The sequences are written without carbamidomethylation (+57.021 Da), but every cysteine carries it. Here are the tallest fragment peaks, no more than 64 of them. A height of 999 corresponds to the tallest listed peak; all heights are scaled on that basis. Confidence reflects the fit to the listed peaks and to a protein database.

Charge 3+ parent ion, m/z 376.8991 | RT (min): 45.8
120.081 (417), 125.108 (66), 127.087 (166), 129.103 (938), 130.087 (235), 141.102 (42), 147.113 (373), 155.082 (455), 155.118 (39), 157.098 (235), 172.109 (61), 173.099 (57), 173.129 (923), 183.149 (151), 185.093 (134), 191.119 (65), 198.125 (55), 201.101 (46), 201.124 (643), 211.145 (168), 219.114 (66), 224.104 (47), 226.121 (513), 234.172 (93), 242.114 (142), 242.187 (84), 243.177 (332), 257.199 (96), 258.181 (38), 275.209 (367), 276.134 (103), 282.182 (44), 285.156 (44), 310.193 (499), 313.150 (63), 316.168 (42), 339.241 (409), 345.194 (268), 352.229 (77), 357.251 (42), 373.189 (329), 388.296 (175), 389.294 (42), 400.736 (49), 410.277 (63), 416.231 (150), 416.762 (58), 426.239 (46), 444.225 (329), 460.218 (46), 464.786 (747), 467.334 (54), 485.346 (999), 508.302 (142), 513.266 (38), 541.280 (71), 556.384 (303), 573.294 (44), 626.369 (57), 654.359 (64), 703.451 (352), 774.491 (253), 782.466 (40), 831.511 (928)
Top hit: ISPGAFAPLKK
Chance of being right: 0.99
Alternative assignments: none in contention
Calculated monoisotopic mass: 1127.6703 Da | Error: +4.6 ppm | Intensity explained: 90% | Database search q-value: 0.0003 | Stretches of unproven order: none
Peak labels:
mz,ion
120.08,imm. F
127.09,internal PG-28
129.10,y1-18
130.09,y1-17
147.11,y1
155.08,internal PG
157.10,internal SP-28
173.13,a2
183.15,internal PL-28
185.09,internal SP
191.12,internal AF-28
201.12,b2
211.15,internal PL
219.11,internal AF
224.10,internal SPG-18
226.12,internal PGA
242.11,internal SPG
242.19,internal LK
243.18,y4^2
257.20,y2-18
258.18,y2-17
275.21,y2
276.13,internal GAF
282.18,internal APL
310.19,y9^3
313.15,internal SPGA
316.17,internal FAP
339.24,internal PLK
352.23,y6^2
373.19,internal PGAF
388.30,y3
410.28,internal APLK
426.24,b5
444.23,internal PGAFA
464.79,y9^2
467.33,y4-18
485.35,y4
508.30,y10^2
541.28,internal PGAFAP
556.38,y5
703.45,y6
774.49,y7
831.51,y8

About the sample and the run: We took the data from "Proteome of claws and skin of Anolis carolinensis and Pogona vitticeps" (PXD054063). Species listed for the study: Anolis carolinensis and Pogona vitticeps. Recorded for this sample: material: back skin. Peptides were produced with trypsin as the protease. Instrument: Orbitrap Exploris 480; fragmentation: HCD.